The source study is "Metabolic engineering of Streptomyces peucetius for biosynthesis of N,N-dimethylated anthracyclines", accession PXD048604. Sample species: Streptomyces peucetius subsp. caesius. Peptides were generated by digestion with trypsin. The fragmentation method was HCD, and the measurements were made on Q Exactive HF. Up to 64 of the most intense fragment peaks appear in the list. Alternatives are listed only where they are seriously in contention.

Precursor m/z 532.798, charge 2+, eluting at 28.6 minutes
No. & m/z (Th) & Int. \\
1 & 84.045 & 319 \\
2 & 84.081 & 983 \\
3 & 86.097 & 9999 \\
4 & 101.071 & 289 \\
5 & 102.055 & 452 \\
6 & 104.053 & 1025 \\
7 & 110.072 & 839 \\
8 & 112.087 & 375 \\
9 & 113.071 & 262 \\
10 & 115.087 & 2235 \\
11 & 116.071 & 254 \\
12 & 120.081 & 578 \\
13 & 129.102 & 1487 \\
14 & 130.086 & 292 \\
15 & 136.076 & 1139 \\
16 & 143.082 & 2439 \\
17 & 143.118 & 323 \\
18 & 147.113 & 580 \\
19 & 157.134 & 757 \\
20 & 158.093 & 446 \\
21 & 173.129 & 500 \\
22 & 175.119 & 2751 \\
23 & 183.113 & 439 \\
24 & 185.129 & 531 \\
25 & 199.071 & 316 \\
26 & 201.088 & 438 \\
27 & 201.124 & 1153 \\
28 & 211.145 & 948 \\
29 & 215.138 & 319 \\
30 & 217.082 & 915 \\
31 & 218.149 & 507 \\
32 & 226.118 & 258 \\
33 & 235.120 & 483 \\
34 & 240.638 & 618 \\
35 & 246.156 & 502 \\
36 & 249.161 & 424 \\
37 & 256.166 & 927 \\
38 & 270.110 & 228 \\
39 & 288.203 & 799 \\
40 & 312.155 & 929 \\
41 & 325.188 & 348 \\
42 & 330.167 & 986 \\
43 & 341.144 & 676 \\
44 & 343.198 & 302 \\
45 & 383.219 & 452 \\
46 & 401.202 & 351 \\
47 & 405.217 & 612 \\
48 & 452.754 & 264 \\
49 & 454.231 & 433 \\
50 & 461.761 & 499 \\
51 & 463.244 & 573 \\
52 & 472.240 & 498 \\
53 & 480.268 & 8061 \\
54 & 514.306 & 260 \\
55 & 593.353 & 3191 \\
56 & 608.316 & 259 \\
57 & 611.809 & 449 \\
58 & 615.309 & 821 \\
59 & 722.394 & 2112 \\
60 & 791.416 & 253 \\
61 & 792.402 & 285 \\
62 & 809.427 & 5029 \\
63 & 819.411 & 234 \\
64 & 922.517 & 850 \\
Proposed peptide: AALSELPHAR (99%)
Mods: none
Molecular formula: C46H77N15O14
Calculated mass: 1063.5774 Da
Intensity explained: 80%
Bond coverage: 8 of 9
Protein: Tyrosine--tRNA ligase (tyrS, A0ABY6I6N4)
Position in protein: 339-348
Measured neutral mass: 1063.581 Da
Assigned peaks: {"86.097": "imm. L/I", "480.268": "y4", "809.427": "y7", "593.353": "y5", "175.119": "y1", "143.082": "b2", "115.087": "a2", "722.394": "y6", "201.124": "int LS", "330.167": "int LSE", "211.145": "int LP", "312.155": "int LSE-H2O", "256.166": "b3", "217.082": "int SE", "922.517": "y8", "110.072": "imm. H", "157.134": "int AL-CO", "405.217": "y7^2", "463.244": "y4-NH3", "185.129": "int AL", "246.156": "y2", "173.129": "int LS-CO", "461.761": "y8^2", "472.240": "b5", "235.120": "int PH", "102.055": "imm. E", "383.219": "y3", "158.093": "y1-NH3", "183.113": "int LS-H2O", "454.231": "b5-H2O", "112.087": "imm. R-NH3", "401.202": "int ALSE", "325.188": "b4-H2O", "84.045": "imm. E-H2O", "199.071": "int SE-H2O", "343.198": "b4", "792.402": "y7-NH3", "452.754": "y8-H2O^2", "791.416": "y7-H2O"}